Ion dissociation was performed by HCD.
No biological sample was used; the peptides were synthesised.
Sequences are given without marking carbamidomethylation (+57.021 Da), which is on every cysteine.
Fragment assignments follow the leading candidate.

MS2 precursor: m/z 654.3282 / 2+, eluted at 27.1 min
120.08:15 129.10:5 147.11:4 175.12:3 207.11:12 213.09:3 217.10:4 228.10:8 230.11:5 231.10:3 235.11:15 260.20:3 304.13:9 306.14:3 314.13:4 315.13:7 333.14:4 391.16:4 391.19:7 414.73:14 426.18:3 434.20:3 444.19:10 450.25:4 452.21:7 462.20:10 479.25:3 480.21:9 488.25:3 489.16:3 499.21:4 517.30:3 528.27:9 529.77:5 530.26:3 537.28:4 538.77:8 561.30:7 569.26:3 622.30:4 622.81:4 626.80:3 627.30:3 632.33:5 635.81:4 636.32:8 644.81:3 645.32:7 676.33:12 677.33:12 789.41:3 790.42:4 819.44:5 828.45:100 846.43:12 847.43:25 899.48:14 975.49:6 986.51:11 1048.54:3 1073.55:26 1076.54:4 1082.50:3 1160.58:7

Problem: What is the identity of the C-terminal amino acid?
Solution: Residue: lysine (K).

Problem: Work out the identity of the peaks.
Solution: [(147.11, "y1+"), (260.20, "y2+"), (517.30, "y4+"), (632.33, "y5+"), (828.45, "y7+"), (414.73, "y7++"), (899.48, "y8+"), (450.25, "y8++"), (986.51, "y9+"), (1073.55, "y10+"), (537.28, "y10++"), (1160.58, "y11+"), (235.11, "b2+"), (480.21, "b5+"), (676.33, "b7+"), (129.10, "y1-H2O+"), (528.27, "y10-H2O++"), (217.10, "b2-H2O+"), (304.13, "b3-H2O+"), (391.16, "b4-H2O+"), (462.20, "b5-H2O+"), (207.11, "a2+"), (452.21, "a5+"), (645.32, "p-H2O++"), (333.14, "internal-SSSA"), (569.26, "internal-PVDQE"), (120.08, "imm(F)")]

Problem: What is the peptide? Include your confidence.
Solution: FSSSAPVDQEIK
Est. probability: 0.99

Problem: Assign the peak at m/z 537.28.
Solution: m/z 537.28: y10++, the last 10 residues (SSAPVDQEIK), charge 2+.

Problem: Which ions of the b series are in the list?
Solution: b2, b5 and b7.

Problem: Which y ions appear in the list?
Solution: y1, y2, y4, y5, y7, y8, y9, y10 and y11.